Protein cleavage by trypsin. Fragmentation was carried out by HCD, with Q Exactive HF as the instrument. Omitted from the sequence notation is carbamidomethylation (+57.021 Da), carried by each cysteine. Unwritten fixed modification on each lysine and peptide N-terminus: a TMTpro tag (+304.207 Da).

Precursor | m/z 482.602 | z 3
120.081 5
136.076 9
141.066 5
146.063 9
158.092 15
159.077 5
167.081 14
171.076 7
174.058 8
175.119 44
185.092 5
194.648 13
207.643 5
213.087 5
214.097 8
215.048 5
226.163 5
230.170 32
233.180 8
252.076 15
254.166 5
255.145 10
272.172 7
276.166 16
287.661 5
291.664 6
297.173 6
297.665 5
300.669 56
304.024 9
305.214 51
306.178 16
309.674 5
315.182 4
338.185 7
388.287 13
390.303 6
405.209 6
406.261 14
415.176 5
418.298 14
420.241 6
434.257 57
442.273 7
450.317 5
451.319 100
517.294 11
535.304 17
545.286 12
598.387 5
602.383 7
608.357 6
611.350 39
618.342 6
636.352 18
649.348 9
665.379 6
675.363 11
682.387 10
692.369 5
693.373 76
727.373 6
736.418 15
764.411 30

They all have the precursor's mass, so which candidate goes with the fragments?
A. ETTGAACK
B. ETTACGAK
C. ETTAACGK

ETTGAACK, candidate A. A count of matched b and y ions gives 10 for A, 5 for B and 5 for C.

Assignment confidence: 99%
Fragment ions: 451.319 y1; 226.163 y1++; 611.350 y2; 306.178 y2++; 682.387 y3; 338.185 y7+++; 434.257 b1; 535.304 b2; 636.352 b3; 693.373 b4; 764.411 b5; 297.665 y2-NH3++; 517.294 b2-H2O; 618.342 b3-H2O; 675.363 b4-H2O; 406.261 a1; 608.357 a3; 665.379 a4; 736.418 a5; 141.066 internal-TG-H2O; 159.077 internal-TG; 305.214 cleaved tag